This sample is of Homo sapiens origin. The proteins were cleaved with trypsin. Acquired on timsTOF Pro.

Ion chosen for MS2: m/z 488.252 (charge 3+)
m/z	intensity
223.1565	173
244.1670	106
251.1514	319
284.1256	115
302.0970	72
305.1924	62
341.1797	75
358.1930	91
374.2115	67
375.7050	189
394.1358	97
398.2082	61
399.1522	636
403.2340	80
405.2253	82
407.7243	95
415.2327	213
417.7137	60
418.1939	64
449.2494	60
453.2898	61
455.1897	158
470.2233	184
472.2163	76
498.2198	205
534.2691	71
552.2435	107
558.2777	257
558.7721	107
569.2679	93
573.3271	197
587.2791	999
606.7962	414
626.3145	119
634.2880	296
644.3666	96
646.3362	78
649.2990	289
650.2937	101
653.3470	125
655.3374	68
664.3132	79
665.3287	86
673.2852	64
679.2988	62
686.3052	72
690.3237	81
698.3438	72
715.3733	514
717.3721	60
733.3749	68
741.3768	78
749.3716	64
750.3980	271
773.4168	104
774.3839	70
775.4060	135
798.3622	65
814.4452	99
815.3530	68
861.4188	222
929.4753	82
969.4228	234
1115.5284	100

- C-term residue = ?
  Lysine, symbol K.

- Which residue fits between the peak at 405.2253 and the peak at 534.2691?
  The separation is 129.0438, consistent with glutamate (E) at residue mass 129.0426.

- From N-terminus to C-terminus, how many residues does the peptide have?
  The peptide has 14 residues.

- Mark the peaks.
  244.1670 [y2 +PK] | 415.2327 [y4 +GN] | 587.2791 [y6 +GD] | 715.3733 [y7 +K] | 358.1930 [y7 2+] | 814.4452 [y8 +V] | 407.7243 [y8 2+] | 929.4753 [y9 +D] | 1115.5284 [y11 +GE] | 558.2777 [y11 2+] | 606.7962 [y12 2+ +P] | 251.1514 [b2 +HL] | 405.2253 [b4 +PG] | 534.2691 [b5 +E] | 649.2990 [b6 +D] | 341.1797 [y3-NH3] | 398.2082 [y4-NH3] | 569.2679 [y6-H2O] | 698.3438 [y7-NH3] | 650.2937 [b13-NH3 2+] | 223.1565 [a2] | 284.1256 [int PGE] | 302.0970 [int GED] | 399.1522 [int PGED] | 498.2198 [int PGEDV] | 626.3145 [int PGEDVK]

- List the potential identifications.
  * HLPGEDVKGDGNPK, almost certain

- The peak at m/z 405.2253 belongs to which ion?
  The signal at m/z 405.2253 corresponds to b4, namely the first 4 residues (HLPG), charge 1+.

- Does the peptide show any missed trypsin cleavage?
  Yes, 1: after K8.